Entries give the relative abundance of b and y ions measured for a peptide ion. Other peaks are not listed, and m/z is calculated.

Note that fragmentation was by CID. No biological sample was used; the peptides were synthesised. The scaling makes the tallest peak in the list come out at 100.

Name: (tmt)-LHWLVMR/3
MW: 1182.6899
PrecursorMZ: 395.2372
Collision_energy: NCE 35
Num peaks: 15
175.119 7 y_1
240.660 14 b_2^2
306.159 11 y_2
333.700 58 b_3^2
343.254 12 b_1
352.699 16 y_5^2
390.242 2 b_4^2
405.228 64 y_3
421.229 1 y_6^2
439.776 5 b_5^2
480.313 100 b_2
505.296 1 b_6^2
518.312 60 y_4
666.393 5 b_3
704.391 11 y_5

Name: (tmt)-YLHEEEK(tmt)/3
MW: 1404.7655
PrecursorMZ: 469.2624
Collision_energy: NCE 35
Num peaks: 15
253.163 2 y_2^2
322.192 92 b_3^2
376.276 63 y_1
382.205 3 y_4^2
386.713 66 b_4^2
393.234 9 b_1
450.735 62 y_5^2
505.318 66 y_2
506.318 100 b_2
507.277 26 y_6^2
515.756 34 b_6^2
634.361 79 y_3
643.377 64 b_3
763.404 33 y_4
772.419 4 b_4

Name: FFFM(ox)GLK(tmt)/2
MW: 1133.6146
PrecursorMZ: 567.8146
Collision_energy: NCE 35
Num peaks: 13
295.144 19 b_2
347.212 4 y_4^2
376.276 60 y_1
420.746 100 y_5^2
442.213 16 b_3
489.360 13 y_2
494.280 10 y_6^2
546.381 62 y_3
589.248 14 b_4
646.269 5 b_5
693.417 22 y_4
759.353 25 b_6
840.485 16 y_5